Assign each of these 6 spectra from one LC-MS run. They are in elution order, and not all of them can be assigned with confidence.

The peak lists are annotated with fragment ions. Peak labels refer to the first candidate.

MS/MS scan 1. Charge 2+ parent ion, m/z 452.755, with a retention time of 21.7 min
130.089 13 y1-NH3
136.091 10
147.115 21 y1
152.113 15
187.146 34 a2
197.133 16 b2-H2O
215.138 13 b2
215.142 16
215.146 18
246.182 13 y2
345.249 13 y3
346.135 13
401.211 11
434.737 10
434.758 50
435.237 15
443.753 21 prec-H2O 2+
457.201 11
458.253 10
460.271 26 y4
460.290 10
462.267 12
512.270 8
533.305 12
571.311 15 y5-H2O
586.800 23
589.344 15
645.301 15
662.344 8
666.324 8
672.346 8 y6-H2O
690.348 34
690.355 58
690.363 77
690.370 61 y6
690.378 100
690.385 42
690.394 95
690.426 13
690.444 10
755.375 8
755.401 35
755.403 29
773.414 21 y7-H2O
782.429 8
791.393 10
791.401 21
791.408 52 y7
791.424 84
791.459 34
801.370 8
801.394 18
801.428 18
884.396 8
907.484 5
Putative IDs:
- LTTEDVVK (95%)
Chemical formula: C39H69N9O15 | Explained intensity: 25% | Residues whose order the peaks leave open: T3-E4

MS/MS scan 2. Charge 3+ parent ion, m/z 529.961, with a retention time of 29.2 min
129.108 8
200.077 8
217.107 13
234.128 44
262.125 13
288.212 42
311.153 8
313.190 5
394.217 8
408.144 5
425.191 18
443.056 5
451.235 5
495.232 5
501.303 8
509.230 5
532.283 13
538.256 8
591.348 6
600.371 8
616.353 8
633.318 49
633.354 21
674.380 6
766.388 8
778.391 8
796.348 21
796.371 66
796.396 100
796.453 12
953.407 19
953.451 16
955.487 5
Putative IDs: no peptide assigned

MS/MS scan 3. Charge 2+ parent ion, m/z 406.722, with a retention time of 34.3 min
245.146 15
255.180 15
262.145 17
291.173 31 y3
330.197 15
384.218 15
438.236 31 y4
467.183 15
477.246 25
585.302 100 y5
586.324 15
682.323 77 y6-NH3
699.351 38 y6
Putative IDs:
- LNFFGSK (95%)
Chemical formula: C39H57N9O10 | Explained intensity: 67% | Residues whose order the peaks leave open: G5-K7

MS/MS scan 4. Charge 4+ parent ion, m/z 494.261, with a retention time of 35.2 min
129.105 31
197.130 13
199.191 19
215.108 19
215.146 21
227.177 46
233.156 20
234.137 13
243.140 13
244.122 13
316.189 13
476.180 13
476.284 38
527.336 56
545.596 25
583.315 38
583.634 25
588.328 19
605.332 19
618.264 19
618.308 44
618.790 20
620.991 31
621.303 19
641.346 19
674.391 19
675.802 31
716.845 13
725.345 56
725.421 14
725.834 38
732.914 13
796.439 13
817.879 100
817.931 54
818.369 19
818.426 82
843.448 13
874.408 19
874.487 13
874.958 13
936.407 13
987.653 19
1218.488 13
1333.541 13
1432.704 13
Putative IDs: not identified

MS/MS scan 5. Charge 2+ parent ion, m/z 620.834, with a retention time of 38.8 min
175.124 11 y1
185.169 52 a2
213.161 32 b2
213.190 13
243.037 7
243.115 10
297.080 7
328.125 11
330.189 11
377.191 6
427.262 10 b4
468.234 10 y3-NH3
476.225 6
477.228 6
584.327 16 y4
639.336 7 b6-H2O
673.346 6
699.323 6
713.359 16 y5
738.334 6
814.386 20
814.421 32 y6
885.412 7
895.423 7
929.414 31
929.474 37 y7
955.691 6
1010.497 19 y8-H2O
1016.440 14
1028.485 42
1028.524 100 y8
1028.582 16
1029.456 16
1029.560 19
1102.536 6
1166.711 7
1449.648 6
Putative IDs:
- VIVDTEVFYR (98%)
Chemical formula: C58H89N13O17 | Explained intensity: 54% | Residues whose order the peaks leave open: V1-I2, V7-Y9

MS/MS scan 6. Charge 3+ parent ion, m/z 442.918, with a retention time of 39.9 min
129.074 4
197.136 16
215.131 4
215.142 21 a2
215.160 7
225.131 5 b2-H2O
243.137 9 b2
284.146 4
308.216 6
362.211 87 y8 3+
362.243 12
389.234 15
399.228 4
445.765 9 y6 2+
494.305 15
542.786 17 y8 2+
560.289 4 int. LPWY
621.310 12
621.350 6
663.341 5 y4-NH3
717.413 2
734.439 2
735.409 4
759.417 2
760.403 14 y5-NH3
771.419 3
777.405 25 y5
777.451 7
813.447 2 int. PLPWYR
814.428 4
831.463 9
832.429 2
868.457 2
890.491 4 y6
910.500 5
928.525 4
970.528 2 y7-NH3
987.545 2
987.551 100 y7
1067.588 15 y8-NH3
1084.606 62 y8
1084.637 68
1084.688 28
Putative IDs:
- EIPPLPWYRR (80%)

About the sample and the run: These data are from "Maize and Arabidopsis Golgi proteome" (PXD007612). Species in the dataset: Arabidopsis thaliana and Zea mays. The study compares the proteomes of ER and Golgi membranes isolated by flotation centrifugation from etiolated maize coleoptiles and young Arabidopsis leaves, focusing on cell wall synthesis enzymes. Maize Golgi membranes were further separated by free-flow electrophoresis into fractions to examine how the proteins are distributed across them. Enzymatic digestion was performed using trypsin. Data acquired on TripleTOF 5600.